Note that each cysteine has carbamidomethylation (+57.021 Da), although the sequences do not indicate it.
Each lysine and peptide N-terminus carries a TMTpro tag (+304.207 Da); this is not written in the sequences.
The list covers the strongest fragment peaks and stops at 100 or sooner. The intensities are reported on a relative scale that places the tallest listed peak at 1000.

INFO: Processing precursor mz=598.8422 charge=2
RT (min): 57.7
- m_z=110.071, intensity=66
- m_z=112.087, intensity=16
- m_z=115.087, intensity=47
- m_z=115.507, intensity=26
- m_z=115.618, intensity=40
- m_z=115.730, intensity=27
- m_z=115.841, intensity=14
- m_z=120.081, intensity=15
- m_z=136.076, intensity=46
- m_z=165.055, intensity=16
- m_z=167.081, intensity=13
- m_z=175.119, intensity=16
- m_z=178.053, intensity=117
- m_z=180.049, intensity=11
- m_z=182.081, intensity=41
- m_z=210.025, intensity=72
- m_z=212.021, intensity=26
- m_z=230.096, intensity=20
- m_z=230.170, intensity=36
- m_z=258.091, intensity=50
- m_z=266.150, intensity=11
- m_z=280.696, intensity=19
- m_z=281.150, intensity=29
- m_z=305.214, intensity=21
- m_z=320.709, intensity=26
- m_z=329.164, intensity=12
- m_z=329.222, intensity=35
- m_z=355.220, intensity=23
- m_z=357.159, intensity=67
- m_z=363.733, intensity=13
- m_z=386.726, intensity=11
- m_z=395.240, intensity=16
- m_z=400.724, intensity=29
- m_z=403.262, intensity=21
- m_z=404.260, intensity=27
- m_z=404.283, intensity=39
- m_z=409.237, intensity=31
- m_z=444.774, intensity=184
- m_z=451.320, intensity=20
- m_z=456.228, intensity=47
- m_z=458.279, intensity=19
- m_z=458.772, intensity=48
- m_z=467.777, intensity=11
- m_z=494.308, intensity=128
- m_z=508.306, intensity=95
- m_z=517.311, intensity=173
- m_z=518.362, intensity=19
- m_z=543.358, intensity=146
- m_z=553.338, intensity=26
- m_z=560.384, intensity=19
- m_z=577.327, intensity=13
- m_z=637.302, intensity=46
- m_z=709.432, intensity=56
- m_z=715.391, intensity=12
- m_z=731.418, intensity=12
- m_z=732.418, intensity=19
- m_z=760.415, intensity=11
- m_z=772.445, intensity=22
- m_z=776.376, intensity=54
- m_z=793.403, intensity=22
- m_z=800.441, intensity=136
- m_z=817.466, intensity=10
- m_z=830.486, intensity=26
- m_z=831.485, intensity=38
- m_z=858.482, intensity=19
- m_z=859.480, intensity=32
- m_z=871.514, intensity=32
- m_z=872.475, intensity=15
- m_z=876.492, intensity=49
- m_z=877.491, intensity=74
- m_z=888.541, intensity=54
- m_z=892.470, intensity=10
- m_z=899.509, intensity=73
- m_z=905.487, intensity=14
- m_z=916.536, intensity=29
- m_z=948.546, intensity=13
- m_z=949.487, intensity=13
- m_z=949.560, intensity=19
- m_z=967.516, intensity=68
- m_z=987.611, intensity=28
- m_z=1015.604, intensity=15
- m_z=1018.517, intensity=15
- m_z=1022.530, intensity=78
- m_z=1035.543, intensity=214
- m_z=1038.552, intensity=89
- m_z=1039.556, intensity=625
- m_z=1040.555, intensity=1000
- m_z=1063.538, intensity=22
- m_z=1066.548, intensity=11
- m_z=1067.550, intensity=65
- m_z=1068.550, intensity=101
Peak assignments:
182.081  y1 +Y
281.150  y2 +V
637.302  y5 +PCV
793.403  y6 +R
404.283  b1 +V
560.384  b2 +R
817.466  b4 +PC
409.237  b4^2
916.536  b5 +V
458.772  b5^2
1015.604  b6 +V
508.306  b6^2
776.376  y6-17
543.358  b2-17
800.441  b4-17
400.724  b4-17^2
899.509  b5-17
888.541  a5
987.611  a6
112.087  Imm-R-17
136.076  Imm-Y
305.214  cleaved tag
Plausible peptides: {"VRPCVVY": "95%"}
Modifications: only the fixed ones | Precursor mass error: -0.8 ppm | Matched intensity: 19% | Bonds covered: 5 of 6 | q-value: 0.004 | Cleavage: one end was not made by the enzyme | Order not shown by the fragments: P3-C4

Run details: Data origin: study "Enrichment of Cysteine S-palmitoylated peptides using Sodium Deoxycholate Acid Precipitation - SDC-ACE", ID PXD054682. Organisms in this study: Acyrthosiphon pisum and Mus musculus. Protein cleavage by trypsin. The fragments were produced by HCD.